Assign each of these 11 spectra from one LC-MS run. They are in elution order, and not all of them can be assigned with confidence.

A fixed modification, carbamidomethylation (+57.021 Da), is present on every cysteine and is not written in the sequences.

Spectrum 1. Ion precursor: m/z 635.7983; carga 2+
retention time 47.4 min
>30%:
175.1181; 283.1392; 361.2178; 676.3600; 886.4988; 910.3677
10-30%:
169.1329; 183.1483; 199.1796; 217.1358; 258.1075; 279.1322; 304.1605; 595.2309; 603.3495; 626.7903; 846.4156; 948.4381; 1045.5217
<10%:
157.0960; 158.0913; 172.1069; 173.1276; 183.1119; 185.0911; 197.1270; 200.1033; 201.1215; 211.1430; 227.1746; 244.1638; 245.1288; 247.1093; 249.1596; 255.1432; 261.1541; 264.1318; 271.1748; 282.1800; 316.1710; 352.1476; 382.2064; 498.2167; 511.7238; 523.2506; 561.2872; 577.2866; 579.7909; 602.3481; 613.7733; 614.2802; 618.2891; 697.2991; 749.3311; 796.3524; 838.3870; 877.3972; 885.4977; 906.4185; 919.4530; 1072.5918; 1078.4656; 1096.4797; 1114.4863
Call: VTEQDISDVSR plus a sodium ion in place of a proton (+21.982 Da), site not determined
ID confidence: 90%
Other contenders: none
Identified fragments: y1-NH3 at 158.0913, a2 at 173.1276, y1 at 175.1181, b2-H2O at 183.1119, b2 at 201.1215, y2-NH3 at 245.1288, b3 at 352.1476, y3 at 361.2178, b5 at 595.2309, precursor-H2O++ at 626.7903, y6 at 676.3600, b8 at 910.3677, y8 at 919.4530, b10-H2O at 1078.4656, b10 at 1096.4797

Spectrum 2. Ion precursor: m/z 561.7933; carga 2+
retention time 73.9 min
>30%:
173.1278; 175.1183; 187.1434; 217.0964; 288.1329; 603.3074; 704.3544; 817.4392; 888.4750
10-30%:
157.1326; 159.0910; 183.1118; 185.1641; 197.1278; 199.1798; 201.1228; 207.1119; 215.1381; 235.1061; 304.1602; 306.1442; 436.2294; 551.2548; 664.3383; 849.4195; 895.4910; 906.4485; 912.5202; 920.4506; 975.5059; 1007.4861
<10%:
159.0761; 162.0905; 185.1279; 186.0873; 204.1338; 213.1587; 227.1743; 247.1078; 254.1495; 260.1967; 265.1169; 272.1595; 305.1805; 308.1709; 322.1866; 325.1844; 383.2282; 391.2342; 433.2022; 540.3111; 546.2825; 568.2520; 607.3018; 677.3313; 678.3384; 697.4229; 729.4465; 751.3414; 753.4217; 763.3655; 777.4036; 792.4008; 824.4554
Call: LSAGQLDNFR at M+2
ID confidence: 99%
Other contenders: none
Identified fragments: a2 at 173.1278, y1 at 175.1183, b2-H2O at 183.1118, b2 at 201.1228, b3-H2O at 254.1495, b3 at 272.1595, y2 at 322.1866, y3 at 436.2294, y4 at 551.2548, y5 at 664.3383, y6 at 792.4008, y7 at 849.4195, y8 at 920.4506, y9 at 1007.4861

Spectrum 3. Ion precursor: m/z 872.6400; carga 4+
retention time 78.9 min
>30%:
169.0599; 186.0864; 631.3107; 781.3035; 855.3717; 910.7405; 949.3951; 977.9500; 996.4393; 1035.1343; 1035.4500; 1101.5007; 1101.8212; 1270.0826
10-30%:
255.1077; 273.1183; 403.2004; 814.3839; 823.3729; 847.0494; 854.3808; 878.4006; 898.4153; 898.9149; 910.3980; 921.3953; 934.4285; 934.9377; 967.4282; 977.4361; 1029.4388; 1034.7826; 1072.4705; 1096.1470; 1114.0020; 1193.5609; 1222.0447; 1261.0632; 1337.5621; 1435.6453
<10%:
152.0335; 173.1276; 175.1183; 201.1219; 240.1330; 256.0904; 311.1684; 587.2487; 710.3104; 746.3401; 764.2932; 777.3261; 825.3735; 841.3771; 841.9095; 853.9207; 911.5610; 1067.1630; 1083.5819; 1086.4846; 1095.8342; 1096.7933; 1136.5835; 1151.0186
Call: GQSLDSGNPAPGSAGTDSAFGRPNEVSYDVENNR plus a sodium ion in place of a proton (+21.982 Da), site not determined
ID confidence: 40%
Other contenders: another sequence or form, 60%
Identified fragments: b2-NH3 at 169.0599, SL-CO internal at 173.1276, y1 at 175.1183, b2 at 186.0864, SL internal at 201.1219, b3-H2O at 255.1077, b3-NH3 at 256.0904, b3 at 273.1183, y3 at 403.2004, y5 at 631.3107, y6 at 746.3401, b8-NH3 at 764.2932, b8 at 781.3035, y24+++ at 847.0494, y15++ at 898.4153, y15++ 13C at 898.9149, a10 at 921.3953, b10 at 949.3951, y8 at 996.4393, b11-NH3 at 1029.4388, y30+++ at 1034.7826, y31+++ at 1072.4705, y32+++ at 1101.5007, y20++ at 1114.0020, y24-H2O++ at 1261.0632, y24++ at 1270.0826, y12 at 1435.6453

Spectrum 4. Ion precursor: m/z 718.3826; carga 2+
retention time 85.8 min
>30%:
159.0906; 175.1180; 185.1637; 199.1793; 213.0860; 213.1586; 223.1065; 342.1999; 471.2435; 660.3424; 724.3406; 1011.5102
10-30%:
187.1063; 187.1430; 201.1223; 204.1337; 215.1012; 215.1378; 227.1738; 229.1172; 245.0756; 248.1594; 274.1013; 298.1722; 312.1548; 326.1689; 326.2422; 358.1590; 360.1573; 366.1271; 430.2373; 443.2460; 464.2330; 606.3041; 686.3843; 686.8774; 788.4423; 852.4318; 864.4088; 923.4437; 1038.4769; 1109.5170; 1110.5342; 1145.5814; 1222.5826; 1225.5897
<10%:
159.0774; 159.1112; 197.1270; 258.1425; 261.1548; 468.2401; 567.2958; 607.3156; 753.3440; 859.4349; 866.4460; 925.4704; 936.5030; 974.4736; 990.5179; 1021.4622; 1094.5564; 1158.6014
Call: LVLADGLM[+15.9949]AASETK at M+1
ID confidence: 99%
Other contenders: none
Identified fragments: a2 at 185.1637, b2 at 213.1586, y2 at 248.1594, b3 at 326.2422, y4 at 464.2330, y6 at 606.3041, y7 at 753.3440, y9 at 923.4437, y10-CH4SO at 974.4736, y10-NH3 at 1021.4622, y10 at 1038.4769, y11 at 1109.5170, y12-CH4SO at 1158.6014, y12 at 1222.5826

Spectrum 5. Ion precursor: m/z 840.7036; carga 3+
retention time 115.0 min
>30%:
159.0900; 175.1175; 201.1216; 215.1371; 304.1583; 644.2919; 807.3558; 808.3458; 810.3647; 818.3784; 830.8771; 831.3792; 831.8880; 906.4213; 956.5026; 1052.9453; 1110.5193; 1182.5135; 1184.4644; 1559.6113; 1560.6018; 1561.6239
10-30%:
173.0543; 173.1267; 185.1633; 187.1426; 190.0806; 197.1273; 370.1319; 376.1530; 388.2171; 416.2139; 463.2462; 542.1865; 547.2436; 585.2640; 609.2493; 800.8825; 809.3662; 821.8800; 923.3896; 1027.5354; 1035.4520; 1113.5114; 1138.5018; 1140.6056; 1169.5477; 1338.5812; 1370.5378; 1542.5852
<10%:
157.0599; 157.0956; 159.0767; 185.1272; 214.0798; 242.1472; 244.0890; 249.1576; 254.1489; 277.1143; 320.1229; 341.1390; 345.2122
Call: ASSGLGSDIVDGAGEFEVYPAGDER + a sodium ion in place of a proton (+21.982 Da) (site open)
ID confidence: 40%
Other contenders: another sequence or form, 60%
Identified fragments: b2 at 159.0767, y1 at 175.1175, DGA internal at 244.0890, y2 at 304.1583, a5 at 388.2171, b5 at 416.2139, y5 at 547.2436, y6 at 644.2919, y7 at 807.3558, b9 at 810.3647, y8 at 906.4213, y9 at 1035.4520, y20++ at 1052.9453, y10 at 1182.5135, b15 at 1338.5812

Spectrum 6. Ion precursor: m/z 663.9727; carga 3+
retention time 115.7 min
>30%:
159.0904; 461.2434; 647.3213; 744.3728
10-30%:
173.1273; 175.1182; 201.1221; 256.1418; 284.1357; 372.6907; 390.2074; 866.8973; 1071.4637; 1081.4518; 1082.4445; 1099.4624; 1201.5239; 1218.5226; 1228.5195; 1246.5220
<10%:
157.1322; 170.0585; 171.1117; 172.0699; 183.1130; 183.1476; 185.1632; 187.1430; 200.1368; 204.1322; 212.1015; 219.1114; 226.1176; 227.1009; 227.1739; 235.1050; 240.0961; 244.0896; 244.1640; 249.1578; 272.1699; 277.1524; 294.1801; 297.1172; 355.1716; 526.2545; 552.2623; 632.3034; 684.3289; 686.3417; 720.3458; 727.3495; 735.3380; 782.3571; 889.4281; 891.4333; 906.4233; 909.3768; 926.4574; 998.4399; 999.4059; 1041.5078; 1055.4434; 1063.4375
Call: EQGLNYEAATFPWAASGR plus a sodium ion in place of a proton (+21.982 Da), site not determined
ID confidence: 40%
Other contenders: another sequence or form, 60%
Identified fragments: Imm-W at 159.0904, GL internal at 171.1117, y1 at 175.1182, b2-H2O at 240.0961, PW-CO internal at 256.1418, PW internal at 284.1357, b3-H2O at 297.1172, PWA internal at 355.1716, y7++ at 372.6907, y4 at 390.2074, y5 at 461.2434, y6 at 647.3213, y7-NH3 at 727.3495, y7 at 744.3728, y16++ at 866.8973, y8 at 891.4333, b8-H2O at 909.3768, a10 at 1071.4637, b10-H2O at 1081.4518, b10-NH3 at 1082.4445, b10 at 1099.4624, b11-H2O at 1228.5195, b11 at 1246.5220

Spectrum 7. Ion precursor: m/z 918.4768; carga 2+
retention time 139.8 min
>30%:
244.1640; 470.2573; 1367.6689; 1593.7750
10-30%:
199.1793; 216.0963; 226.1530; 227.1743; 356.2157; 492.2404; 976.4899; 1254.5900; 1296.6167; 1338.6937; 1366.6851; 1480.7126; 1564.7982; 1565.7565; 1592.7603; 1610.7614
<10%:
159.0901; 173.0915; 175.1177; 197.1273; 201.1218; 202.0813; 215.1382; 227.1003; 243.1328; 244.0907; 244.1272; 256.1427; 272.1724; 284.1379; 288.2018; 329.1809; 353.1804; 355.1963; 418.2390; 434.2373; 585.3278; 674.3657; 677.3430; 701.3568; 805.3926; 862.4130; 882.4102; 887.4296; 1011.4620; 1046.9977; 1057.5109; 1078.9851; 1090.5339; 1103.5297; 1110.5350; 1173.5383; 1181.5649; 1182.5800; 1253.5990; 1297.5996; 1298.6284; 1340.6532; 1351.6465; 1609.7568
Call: ILELADALDNYIPEPK with a sodium ion in place of a proton (+21.982 Da); the site is not settled
ID confidence: 90%
Other contenders: none
Identified fragments: a2 at 199.1793, LE-CO internal at 215.1382, y2-H2O at 226.1530, PE internal at 227.1003, b2 at 227.1743, LE internal at 243.1328, y2 at 244.1640, y3-H2O at 355.1963, b3 at 356.2157, y4 at 470.2573, y14++ at 805.3926, b9 at 976.4899, b10 at 1090.5339, y9 at 1110.5350, y10 at 1181.5649, b11 at 1253.5990, y11 at 1296.6167, b12 at 1366.6851, y13 at 1480.7126, b14 at 1592.7603, b14 13C at 1593.7750, y14 at 1609.7568

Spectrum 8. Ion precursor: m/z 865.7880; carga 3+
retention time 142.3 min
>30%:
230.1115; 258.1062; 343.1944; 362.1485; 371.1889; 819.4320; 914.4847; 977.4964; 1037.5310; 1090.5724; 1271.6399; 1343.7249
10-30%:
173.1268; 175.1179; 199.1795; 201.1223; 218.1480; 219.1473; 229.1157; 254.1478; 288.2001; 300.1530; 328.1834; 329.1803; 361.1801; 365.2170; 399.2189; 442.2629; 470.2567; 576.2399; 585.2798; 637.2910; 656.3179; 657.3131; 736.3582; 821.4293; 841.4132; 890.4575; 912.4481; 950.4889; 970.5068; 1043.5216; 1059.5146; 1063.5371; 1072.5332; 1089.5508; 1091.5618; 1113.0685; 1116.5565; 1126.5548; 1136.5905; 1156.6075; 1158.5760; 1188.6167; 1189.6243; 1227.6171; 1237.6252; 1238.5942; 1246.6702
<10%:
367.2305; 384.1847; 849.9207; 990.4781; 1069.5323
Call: unassigned

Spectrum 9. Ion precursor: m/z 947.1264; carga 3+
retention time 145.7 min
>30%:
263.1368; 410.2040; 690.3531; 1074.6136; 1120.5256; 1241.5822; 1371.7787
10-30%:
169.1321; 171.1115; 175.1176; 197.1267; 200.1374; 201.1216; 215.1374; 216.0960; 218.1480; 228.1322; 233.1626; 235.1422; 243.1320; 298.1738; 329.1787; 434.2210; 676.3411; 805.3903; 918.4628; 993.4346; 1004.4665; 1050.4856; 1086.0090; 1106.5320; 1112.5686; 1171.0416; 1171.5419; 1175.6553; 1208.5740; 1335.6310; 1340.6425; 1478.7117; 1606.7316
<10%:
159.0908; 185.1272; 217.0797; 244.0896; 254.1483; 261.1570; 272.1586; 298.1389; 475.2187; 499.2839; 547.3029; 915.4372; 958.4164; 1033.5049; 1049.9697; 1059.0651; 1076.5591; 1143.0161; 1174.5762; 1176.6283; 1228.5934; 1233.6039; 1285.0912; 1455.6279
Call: GITNLELLAEQGTDEISDIEELSEAK with a sodium ion in place of a proton (+21.982 Da); the site is not settled
ID confidence: 90%
Other contenders: none
Identified fragments: b2 at 171.1115, y2-H2O at 200.1374, y2-NH3 at 201.1216, y2 at 218.1480, b3-H2O at 254.1483, b3 at 272.1586, y3-H2O at 329.1787, y4 at 434.2210, b5 at 499.2839, y5 at 547.3029, y6 at 676.3411, y7 at 805.3903, y8 at 918.4628, y18++ at 993.4346, y9 at 1033.5049, y19++ at 1049.9697, b10 at 1076.5591, y20++ at 1106.5320, y10 at 1120.5256, y21++ at 1171.0416, y21++ 13C at 1171.5419, y11 at 1233.6039, b15 at 1606.7316

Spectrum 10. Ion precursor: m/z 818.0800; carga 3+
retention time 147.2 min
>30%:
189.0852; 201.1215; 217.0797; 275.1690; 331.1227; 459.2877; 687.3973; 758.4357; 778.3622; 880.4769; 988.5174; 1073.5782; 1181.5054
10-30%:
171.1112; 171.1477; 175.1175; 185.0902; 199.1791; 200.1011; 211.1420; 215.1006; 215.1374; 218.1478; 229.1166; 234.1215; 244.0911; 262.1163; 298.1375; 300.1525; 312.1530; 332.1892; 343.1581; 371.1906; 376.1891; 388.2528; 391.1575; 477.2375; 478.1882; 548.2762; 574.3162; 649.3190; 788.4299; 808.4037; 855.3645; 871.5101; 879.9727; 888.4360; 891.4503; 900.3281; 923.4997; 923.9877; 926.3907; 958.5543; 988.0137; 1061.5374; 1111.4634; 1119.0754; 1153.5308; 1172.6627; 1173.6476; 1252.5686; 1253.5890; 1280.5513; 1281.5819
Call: not identified

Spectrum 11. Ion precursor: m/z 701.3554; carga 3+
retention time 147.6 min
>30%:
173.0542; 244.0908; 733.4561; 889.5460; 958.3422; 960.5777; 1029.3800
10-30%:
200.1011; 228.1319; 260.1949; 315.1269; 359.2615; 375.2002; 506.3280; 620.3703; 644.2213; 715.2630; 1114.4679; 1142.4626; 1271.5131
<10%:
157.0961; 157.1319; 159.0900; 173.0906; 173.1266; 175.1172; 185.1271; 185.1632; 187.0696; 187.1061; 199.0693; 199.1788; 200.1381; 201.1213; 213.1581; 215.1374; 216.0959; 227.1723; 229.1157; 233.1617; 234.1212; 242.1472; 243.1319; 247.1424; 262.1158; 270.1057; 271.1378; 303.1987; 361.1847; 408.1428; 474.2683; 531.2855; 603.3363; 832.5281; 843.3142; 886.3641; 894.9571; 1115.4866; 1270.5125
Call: unknown

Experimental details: Protease: trypsin. The measurements were made on Q Exactive.